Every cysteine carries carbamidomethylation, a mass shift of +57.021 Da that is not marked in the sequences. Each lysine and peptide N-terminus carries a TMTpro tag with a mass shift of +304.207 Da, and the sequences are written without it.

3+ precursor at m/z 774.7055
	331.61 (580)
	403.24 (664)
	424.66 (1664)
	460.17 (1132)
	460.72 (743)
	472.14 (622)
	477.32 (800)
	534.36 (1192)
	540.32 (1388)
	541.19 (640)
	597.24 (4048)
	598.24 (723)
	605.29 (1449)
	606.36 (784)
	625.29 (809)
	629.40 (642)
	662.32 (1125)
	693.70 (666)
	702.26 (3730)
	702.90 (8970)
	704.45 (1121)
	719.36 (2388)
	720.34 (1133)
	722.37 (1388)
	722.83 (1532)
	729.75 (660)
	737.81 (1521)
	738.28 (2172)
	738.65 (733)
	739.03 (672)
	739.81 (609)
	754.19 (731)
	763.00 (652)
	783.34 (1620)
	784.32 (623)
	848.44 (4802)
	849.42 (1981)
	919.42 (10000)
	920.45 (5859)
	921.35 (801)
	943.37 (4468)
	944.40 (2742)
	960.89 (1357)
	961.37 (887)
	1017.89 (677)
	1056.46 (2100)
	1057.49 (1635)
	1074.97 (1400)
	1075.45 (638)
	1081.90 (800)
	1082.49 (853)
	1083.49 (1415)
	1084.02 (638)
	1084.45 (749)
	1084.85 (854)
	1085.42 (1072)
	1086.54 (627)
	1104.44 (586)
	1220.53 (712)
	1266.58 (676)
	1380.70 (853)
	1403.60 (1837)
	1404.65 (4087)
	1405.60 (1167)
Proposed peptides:
#1 TAGAGGEAPSYICWGHNNR [0.99]
Modified residues: only the fixed ones; Molecular formula: C93[13C]7H149N29[15N]2O31S; Theoretical neutral mass: 2321.0932 Da; Error: +0.6 ppm; Share of listed intensity explained: 62%; Backbone bonds with an ion: 14 of 18; Protein's organism: Streptomyces formicae; Order taken from the database: T1-A2, P9-Y11
Interpreted peaks:
403.24,y3
424.66,b7^2
472.14,y7^2
477.32,b2
534.36,b3
540.32,y4
541.19,y4 iso1
597.24,y5
598.24,y5 iso1
605.29,b4
625.29,b11-H2O^2 or b11-NH3^2
662.32,b5
702.26,y11^2
719.36,b6
720.34,b6 iso1
738.28,y12^2
783.34,y6
784.32,y6 iso1
848.44,b7
849.42,b7 iso1
919.42,b8
920.45,b8 iso1
943.37,y7
944.40,y7 iso1
960.89,b16^2
1056.46,y8
1057.49,y8 iso1
1074.97,b18^2
1266.58,b11
1403.60,y11

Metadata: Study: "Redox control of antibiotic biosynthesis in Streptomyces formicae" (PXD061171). The sample was obtained from Streptomyces formicae. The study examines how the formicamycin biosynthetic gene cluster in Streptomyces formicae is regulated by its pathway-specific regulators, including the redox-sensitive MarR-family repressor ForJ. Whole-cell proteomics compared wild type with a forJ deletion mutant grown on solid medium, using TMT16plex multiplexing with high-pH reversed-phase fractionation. The protease used was trypsin. Mass spectrometer Orbitrap Eclipse, fragmentation CID. Fragment m/z values are accurate only to about 0.5.